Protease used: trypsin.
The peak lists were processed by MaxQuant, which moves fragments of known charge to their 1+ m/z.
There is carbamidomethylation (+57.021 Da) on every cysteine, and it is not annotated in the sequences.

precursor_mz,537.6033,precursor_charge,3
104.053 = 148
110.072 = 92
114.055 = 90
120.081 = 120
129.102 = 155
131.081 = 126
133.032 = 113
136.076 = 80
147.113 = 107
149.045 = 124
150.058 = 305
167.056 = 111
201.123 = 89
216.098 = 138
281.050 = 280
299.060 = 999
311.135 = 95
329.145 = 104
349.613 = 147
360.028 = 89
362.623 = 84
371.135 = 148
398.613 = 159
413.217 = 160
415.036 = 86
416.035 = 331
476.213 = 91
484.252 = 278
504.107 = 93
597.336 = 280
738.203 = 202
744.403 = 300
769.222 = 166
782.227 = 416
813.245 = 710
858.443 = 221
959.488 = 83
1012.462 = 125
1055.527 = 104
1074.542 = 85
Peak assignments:
1012.462: y8
131.081: a2
110.072: imm H
Shortlist:
#1 SADLLVCHDQPLSR 0.60
#2 KEEQMSKAQQFTR 0.10
The fragments do not clearly separate these candidates.
Neutral mass: 1609.788 Da